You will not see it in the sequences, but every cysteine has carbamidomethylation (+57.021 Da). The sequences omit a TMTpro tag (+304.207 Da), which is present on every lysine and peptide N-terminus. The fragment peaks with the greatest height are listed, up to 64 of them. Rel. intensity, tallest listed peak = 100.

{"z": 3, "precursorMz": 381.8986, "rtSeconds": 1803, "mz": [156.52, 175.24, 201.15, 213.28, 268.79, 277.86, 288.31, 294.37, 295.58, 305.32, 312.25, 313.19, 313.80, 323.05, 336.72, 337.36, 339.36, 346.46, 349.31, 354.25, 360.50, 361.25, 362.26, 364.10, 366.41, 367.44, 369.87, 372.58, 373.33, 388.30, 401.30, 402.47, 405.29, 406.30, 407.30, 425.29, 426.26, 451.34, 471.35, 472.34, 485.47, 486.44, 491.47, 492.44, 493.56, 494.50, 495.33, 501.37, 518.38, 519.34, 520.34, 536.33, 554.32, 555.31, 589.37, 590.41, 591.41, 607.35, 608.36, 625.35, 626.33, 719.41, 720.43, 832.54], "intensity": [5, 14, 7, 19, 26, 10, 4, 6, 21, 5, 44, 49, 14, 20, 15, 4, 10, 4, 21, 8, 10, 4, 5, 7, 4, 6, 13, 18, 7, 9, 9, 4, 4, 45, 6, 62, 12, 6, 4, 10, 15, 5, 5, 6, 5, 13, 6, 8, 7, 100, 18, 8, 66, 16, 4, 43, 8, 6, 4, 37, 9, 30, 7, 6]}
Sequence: TLAELHR (55%); TIAELHR (40%)
These differ only by I and L, which have the same mass.
Observed mass: 1142.674 Da
Ion assignments under the best match: 175.24 y1 | 312.25 y2 | 425.29 y3 | 213.28 y3++ | 554.32 y4 | 277.86 y4++ | 625.35 y5 | 313.19 y5++ | 369.87 y6++ | 406.30 b1 | 519.34 b2 | 590.41 b3 | 719.41 b4 | 360.50 b4++ | 832.54 b5 | 485.47 b6++ | 536.33 y4-H2O | 268.79 y4-H2O++ | 607.35 y5-H2O | 501.37 b2-H2O | 491.47 a2 | 426.26 y3 iso1 | 520.34 b2 iso1 | 555.31 y4 iso1 | 591.41 b3 iso1 | 626.33 y5 iso1

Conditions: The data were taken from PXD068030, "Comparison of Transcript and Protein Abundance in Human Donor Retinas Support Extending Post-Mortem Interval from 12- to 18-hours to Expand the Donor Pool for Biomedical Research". This one is from Homo sapiens. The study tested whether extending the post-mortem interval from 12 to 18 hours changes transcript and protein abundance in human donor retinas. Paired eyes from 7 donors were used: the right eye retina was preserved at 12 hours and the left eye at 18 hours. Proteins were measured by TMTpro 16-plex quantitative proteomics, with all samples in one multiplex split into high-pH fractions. Sample details: material: retina (macular punch inferior to fovea); mixed in multiplex: post-mortem interval 12 h and 18 h, 7 donors; fraction: high pH fraction 21% acetonitrile. Peptides were generated by digestion with trypsin. Acquired on Orbitrap Eclipse with CID. The fragment scans are low resolution (about ±0.5 m/z).